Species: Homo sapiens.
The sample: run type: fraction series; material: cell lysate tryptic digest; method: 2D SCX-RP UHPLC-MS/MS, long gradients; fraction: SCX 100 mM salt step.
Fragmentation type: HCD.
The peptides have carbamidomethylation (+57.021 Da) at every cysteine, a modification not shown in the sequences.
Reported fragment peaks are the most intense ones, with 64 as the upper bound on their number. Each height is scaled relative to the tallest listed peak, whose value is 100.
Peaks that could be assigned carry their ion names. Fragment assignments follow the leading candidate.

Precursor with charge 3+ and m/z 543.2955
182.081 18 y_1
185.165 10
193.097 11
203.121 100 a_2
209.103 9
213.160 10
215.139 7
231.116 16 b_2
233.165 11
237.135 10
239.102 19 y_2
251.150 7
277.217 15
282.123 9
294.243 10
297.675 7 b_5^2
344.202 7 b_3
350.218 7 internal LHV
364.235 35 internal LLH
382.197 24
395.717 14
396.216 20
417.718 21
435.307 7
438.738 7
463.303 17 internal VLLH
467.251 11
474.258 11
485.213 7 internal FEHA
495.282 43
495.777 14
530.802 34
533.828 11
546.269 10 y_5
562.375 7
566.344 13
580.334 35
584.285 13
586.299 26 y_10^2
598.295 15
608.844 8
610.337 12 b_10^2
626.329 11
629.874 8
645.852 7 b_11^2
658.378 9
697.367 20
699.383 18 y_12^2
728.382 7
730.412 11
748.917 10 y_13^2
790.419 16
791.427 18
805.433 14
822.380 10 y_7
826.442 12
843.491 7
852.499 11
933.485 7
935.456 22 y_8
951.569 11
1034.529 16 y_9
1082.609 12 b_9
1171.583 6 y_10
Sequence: MVLLHVLFEHAVGY
Confidence in the match: high
Modifications: none; Calculated mass: 1626.8592 Da; Explained intensity: 40%; Bond coverage: 12 of 13; Protein match: Nucleolar protein 56 (NOP56, O00567); Residues: 1-14; Observed mass: 1626.865 Da; Order not shown by the fragments: F8-E9